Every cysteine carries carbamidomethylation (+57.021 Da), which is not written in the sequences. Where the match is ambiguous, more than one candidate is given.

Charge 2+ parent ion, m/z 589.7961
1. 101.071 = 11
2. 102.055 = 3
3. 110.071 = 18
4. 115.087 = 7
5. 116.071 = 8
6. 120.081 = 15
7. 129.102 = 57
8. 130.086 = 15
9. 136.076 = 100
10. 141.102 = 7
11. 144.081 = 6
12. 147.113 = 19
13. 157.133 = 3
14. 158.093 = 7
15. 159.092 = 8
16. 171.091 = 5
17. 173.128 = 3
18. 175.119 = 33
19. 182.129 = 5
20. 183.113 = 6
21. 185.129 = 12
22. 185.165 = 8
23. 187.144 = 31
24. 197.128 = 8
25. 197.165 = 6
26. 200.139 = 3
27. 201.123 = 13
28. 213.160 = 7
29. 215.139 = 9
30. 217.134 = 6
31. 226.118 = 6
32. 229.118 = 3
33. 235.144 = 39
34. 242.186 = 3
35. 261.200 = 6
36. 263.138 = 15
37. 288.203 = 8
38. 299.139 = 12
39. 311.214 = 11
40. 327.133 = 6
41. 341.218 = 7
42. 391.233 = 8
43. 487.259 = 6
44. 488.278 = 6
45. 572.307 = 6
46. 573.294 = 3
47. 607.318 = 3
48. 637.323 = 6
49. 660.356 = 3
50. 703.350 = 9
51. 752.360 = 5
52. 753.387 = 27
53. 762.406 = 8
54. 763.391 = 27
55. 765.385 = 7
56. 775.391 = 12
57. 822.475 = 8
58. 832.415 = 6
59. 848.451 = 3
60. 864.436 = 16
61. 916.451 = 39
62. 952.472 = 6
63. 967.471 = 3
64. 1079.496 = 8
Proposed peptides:
1. VYYYNSLTR (high, 98%)
PTMs: none | Monoisotopic mass: 1177.5768 Da | Intensity explained: 34% | Bonds covered: 3 of 8 | Protein: Formin binding protein (NCU03062, Q7SD01) | Position in protein: 26-34 | Observed mass: 1177.578 Da
Peak assignments:
136.076: imm(Y)
158.093: y1-NH3
175.119: y1
235.144: a2
263.138: b2
573.294: y5-NH3
753.387: y6
916.451: y7

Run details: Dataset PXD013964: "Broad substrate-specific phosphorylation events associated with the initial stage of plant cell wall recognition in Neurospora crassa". In terms of species, the sample is from Neurospora crassa. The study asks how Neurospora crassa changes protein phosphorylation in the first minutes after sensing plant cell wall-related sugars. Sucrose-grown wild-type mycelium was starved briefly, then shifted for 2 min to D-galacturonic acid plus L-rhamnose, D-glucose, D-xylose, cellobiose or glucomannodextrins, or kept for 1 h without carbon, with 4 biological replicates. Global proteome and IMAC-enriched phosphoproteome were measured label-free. Conditions of this sample: strain: FGSC 2489; genotype: wild type; medium: Vogel's salts, pre-grown on 2% sucrose; treatment: glucomannodextrins; dose: 2 mM; time: 2 minute. Proteins were digested with trypsin. Spectra from Q Exactive.